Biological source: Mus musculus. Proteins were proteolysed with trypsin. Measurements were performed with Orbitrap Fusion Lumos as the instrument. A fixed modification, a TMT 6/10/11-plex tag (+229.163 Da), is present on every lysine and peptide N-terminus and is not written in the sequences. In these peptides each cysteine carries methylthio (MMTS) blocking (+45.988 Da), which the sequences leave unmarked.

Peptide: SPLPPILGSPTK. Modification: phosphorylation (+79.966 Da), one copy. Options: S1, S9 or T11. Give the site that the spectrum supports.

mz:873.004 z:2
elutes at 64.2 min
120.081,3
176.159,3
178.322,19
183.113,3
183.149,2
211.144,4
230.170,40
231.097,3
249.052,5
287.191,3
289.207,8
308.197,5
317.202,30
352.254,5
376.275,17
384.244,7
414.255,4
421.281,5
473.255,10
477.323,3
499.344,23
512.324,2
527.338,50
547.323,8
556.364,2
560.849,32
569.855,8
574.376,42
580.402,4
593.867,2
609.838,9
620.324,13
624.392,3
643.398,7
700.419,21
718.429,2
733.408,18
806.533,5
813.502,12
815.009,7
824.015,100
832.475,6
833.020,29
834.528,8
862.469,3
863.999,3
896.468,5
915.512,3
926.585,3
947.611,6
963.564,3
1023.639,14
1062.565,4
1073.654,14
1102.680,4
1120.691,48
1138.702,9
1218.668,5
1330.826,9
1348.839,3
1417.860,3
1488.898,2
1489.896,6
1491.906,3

y2 at 477.323 and y3 at 574.376: consistent with S9, not with T11. S9, not S1, is consistent with b1 at 317.202, b3 at 527.338 and y9++ at 609.838. So it is S9: SPLPPILGS[Phospho]PTK.

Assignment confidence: almost certain
Ion assignments: 183.149: internal PL-CO | 211.144: internal PL | 230.170: whole tag | 289.207: a1 | 308.197: internal PLP | 317.202: b1 | 376.275: y1 | 414.255: b2 | 421.281: internal LPPI | 477.323: y2 | 499.344: a3 | 512.324: y8-H3PO4++ | 527.338: b3 | 556.364: y3-H2O | 560.849: y9-H3PO4++ | 574.376: y3 | 609.838: y9++ | 624.392: b4 | 643.398: y4-H3PO4 | 700.419: y5-H3PO4 | 806.533: a6 | 813.502: y6-H3PO4 | 824.015: prec-H3PO4++ | 834.528: b6 | 863.999: prec-H2O++ | 926.585: y7-H3PO4 | 947.611: b7 | 1023.639: y8-H3PO4 | 1073.654: b9-H3PO4 | 1120.691: y9-H3PO4 | 1218.668: y9 | 1330.826: y11-H3PO4